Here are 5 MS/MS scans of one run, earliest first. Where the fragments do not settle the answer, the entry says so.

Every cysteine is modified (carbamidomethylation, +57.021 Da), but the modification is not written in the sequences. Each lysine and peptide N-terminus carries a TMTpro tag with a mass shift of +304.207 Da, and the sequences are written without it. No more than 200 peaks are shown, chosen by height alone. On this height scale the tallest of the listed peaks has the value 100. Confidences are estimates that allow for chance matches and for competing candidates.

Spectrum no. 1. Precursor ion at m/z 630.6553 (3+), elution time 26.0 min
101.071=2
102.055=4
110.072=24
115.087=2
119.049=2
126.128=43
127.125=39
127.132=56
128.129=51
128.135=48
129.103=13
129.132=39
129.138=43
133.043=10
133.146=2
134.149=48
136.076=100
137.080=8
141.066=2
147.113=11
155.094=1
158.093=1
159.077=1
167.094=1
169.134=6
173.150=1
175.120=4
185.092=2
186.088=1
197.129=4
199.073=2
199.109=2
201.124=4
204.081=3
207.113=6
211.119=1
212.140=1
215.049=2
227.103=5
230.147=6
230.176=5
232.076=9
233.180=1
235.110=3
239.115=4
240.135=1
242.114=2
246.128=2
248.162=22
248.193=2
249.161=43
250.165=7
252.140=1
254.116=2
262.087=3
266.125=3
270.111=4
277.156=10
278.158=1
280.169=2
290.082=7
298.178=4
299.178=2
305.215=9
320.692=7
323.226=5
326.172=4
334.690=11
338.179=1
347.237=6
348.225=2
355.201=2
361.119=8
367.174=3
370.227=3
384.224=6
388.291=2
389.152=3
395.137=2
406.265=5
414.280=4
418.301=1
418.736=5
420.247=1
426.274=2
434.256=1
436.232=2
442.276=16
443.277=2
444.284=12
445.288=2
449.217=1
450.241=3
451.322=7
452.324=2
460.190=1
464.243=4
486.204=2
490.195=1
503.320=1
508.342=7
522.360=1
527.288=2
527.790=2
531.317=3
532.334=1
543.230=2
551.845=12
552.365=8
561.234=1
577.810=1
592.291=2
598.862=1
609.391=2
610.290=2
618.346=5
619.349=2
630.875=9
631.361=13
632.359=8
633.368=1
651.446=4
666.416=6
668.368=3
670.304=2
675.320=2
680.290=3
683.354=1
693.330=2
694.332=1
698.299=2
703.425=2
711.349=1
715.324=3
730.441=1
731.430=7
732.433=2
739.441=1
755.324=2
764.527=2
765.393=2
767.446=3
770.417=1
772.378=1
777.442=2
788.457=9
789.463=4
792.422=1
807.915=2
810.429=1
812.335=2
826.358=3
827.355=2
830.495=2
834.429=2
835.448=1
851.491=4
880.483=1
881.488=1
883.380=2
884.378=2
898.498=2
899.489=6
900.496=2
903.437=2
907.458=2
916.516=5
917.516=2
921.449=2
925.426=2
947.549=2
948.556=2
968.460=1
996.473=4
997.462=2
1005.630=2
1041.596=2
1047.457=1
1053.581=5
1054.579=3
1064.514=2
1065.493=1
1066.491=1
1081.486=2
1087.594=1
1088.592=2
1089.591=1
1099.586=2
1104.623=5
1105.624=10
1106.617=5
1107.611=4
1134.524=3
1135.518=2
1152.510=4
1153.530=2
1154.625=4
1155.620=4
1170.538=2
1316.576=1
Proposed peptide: no confident match
Measured neutral mass: 1888.944 Da

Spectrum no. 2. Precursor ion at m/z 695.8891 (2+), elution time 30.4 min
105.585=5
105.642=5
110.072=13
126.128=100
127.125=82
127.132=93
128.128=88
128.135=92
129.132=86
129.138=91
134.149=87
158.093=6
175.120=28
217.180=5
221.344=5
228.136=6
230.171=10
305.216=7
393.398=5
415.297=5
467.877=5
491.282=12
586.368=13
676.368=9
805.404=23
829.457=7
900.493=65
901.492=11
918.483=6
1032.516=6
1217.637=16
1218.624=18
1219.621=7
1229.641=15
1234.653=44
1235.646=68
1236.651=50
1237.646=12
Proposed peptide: ADAGGELNLAR (prob. 95%)
PTMs: only the fixed ones
Mass error: +7.2 ppm
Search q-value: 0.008
Measured neutral mass: 1389.764 Da
Order taken from the database: A1-D2, L9-A10
Fragment assignments: tag reporter (126.128) | tag reporter (127.125) | tag reporter (127.132) | tag reporter (128.128) | tag reporter (128.135) | tag reporter (129.132) | tag reporter (129.138) | tag reporter (134.149) | y1-NH3 (158.093) | y1 (175.120) | int. LN (228.136) | intact tag (305.216) | b2 (491.282) | y5 (586.368) | b5 (676.368) | b6 (805.404) | y8 (829.457) | y9 (900.493) | y9 isotope (901.492) | b7 (918.483) | b8 (1032.516)

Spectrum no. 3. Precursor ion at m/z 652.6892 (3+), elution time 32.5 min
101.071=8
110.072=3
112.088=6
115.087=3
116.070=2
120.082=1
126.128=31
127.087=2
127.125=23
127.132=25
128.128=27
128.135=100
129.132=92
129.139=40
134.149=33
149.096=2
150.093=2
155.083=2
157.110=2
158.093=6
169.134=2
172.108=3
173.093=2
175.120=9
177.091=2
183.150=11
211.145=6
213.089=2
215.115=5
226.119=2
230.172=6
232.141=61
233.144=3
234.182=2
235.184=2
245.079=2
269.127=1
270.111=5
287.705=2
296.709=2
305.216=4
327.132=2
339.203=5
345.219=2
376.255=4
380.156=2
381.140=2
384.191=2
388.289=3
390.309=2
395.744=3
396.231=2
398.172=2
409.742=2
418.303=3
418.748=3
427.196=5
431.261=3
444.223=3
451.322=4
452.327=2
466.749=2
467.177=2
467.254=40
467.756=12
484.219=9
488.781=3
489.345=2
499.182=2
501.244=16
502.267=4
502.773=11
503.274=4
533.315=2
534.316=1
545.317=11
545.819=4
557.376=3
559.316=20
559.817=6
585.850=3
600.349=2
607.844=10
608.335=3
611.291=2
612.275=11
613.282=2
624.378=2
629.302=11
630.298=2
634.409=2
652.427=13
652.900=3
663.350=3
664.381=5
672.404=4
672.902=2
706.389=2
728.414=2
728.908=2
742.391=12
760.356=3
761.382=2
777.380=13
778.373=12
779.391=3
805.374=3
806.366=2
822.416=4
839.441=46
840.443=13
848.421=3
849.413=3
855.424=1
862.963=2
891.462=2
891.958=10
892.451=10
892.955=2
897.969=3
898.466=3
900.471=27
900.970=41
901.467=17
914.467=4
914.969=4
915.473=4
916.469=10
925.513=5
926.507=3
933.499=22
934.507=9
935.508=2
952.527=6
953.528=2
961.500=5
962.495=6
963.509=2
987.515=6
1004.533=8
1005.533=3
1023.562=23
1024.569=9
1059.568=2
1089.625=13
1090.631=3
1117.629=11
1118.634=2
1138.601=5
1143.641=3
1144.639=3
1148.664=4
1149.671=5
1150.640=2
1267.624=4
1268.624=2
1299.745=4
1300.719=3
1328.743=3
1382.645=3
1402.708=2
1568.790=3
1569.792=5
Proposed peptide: no peptide assigned
Measured neutral mass: 1955.046 Da

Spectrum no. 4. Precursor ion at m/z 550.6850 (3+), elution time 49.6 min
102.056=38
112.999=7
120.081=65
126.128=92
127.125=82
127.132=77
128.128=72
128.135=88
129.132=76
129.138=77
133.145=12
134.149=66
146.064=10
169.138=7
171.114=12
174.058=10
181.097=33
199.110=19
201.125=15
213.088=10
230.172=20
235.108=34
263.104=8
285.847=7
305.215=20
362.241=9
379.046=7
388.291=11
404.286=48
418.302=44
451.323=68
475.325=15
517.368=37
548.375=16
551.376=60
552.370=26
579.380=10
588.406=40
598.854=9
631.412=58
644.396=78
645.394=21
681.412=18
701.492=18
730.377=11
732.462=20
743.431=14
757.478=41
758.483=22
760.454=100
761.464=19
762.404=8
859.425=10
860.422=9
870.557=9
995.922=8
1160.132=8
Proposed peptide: LPEILVETK (prob. 95%)
PTMs: only the fixed ones
Mass error: +4.3 ppm
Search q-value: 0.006
Measured neutral mass: 1649.033 Da
Order taken from the database: P2-E3
Fragment assignments: imm E (102.056) | tag reporter (126.128) | tag reporter (127.125) | tag reporter (127.132) | tag reporter (128.128) | tag reporter (128.135) | tag reporter (129.132) | tag reporter (129.138) | tag reporter (133.145) | tag reporter (134.149) | intact tag (305.215) | b1 (418.302) | y1 (451.323) | y2 (552.370) | b3 (644.396) | b3 isotope (645.394) | y3 (681.412) | b4 (757.478) | b4 isotope (758.483) | b5 (870.557)

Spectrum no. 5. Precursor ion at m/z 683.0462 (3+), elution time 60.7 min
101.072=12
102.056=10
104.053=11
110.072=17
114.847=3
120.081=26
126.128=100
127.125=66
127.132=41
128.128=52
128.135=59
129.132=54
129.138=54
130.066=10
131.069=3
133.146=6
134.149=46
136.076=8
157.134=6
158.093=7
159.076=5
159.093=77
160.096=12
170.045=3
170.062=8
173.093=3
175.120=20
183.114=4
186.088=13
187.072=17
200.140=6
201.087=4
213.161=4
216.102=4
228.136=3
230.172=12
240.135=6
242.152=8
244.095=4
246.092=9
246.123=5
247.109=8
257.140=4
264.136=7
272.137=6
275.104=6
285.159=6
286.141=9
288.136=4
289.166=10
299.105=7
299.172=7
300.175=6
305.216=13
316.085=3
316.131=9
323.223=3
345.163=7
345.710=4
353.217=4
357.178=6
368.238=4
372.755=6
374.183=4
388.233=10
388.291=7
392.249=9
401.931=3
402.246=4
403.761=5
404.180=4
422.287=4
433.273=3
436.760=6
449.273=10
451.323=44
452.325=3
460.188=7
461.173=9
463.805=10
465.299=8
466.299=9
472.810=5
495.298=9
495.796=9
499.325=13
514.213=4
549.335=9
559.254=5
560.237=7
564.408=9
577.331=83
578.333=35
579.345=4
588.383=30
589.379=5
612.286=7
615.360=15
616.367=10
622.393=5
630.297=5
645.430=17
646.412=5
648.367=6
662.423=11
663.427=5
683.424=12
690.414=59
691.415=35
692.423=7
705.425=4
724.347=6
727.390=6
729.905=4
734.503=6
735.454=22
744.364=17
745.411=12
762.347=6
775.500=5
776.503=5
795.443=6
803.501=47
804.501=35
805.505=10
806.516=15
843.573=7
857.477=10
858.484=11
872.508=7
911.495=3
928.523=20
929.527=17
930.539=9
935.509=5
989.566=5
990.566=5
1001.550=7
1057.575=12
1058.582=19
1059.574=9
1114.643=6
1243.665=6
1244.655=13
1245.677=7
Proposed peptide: SGQLLWEALENLVNR as its M+1 isotope (prob. 90%)
PTMs: only the fixed ones
Measured neutral mass: 2046.117 Da (M+1 peak)
Order taken from the database: L9-E10, N11-L12
Fragment assignments: imm Q (101.072) | imm E (102.056) | tag reporter (126.128) | tag reporter (127.125) | tag reporter (127.132) | tag reporter (128.128) | tag reporter (128.135) | tag reporter (129.132) | tag reporter (129.138) | tag reporter (133.146) | tag reporter (134.149) | y1-NH3 (158.093) | imm W (159.093) | imm W isotope (160.096) | y1 (175.120) | y2-NH3 (272.137) | y2 (289.166) | int. GQL (299.172) | intact tag (305.216) | int. LEN (357.178) | y3 (388.233) | b1 (392.249) | b2 (449.273) | a3 (549.335) | b3 (577.331) | b3 isotope (578.333) | y5 (615.360) | y5 isotope (616.367) | a4 (662.423) | a4 isotope (663.427) | b4 (690.414) | b4 isotope (691.415) | b4 2nd isotope (692.423) | y6-NH3 (727.390) | a5 (775.500) | a5 isotope (776.503) | b5 (803.501) | b5 isotope (804.501) | b5 2nd isotope (805.505) | y7 (857.477) | y7 isotope (858.484) | y8-NH3 (911.495) | y8 (928.523) | y8 isotope (929.527) | b6 (989.566) | b6 isotope (990.566) | y9 (1057.575) | y9 isotope (1058.582) | y10 (1243.665)

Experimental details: The biological material was derived from Mus musculus. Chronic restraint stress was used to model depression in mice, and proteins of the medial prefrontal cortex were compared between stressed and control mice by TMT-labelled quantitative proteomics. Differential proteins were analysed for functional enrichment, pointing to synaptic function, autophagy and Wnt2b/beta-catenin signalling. Sample details: material: medial prefrontal cortex. Digestion of the proteins employed trypsin. Spectra from Orbitrap Fusion Lumos.